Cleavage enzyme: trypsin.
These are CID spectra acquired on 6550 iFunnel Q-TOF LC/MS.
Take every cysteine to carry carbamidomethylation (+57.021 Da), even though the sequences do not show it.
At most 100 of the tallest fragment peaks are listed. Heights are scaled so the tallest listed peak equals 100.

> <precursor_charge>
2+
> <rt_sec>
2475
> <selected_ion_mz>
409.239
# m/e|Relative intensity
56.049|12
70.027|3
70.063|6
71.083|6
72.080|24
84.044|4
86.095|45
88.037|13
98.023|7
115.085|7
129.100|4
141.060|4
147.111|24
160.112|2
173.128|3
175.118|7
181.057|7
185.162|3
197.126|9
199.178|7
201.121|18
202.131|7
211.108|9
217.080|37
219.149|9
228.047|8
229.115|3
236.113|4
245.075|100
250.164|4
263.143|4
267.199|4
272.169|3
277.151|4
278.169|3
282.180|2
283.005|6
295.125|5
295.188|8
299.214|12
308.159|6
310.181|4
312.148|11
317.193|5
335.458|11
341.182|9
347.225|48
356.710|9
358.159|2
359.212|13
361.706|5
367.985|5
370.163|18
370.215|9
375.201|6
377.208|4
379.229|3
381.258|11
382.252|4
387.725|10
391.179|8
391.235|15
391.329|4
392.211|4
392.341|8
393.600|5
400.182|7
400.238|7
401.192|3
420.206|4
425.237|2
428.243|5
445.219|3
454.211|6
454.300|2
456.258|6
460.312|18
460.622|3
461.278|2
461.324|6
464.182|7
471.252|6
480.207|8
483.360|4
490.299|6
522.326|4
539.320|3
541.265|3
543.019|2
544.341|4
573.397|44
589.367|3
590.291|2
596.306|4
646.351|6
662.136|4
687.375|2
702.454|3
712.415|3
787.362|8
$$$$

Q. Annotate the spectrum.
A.
- y1 +K, 147.111
- y3 +SL, 347.225
- y4 +I, 460.312
- y5 +I, 573.397
- y6 +E, 702.454
- b2 +DE, 245.075
- b3 +I, 358.159
- b4 +I, 471.252
- a2, 217.080
- parent-H2O++, 400.238
- Imm-E-H2O, 84.044
- Imm-L/I, 86.095

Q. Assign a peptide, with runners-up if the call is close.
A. DEIISLK
Probability: 0.95

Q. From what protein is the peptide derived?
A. Tether containing UBX domain for GLUT4 (L484_017661, W9S8K7, Morus notabilis), residues 199 to 205.

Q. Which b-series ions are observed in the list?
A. b2, b3 and b4.

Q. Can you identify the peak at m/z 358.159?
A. You are looking at b3 at m/z 358.159, which corresponds to the first 3 residues (DEI), charge 1+.